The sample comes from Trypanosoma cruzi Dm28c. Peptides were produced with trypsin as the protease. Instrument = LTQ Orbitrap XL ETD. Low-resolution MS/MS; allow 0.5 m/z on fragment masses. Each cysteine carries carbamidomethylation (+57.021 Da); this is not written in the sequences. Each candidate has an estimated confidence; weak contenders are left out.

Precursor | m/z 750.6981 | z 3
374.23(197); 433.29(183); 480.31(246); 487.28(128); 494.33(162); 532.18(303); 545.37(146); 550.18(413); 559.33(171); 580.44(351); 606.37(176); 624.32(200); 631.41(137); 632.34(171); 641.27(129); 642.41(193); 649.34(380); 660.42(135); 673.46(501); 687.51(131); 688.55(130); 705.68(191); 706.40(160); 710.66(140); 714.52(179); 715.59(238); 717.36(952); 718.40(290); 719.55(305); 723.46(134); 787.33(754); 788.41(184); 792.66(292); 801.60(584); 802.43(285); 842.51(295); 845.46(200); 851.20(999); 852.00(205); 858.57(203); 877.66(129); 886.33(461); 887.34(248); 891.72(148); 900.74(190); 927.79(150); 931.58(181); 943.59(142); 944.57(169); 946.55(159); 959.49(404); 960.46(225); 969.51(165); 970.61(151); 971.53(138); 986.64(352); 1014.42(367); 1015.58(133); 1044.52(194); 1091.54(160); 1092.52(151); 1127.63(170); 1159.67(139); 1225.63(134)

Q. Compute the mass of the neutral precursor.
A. First m/z − 1.00728, then × 3: 2249.072 Da.

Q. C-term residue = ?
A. R (arginine).

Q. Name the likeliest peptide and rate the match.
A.
* DYTAVVQQWSINQGDDAALR - confident, 99%

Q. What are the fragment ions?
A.
y9^2 480.31
b5-H2O 532.18
y5 545.37
b5 550.18
y11^2 580.44
b6-H2O 631.41
y6-H2O 642.41
b6 649.34
y6 660.42
y12^2 673.46
y7 717.36
y7+i 718.40
y14^2 801.60
y8 845.46
y15^2 851.20
y16^2 900.74
b17^2 946.55
y9 959.49
y9+i 960.46
y18^2 986.64
b9 1091.54
y11 1159.67

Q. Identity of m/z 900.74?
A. m/z 900.74 corresponds to y16^2, i.e. the last 16 residues (VVQQWSINQGDDAALR), charge 2+.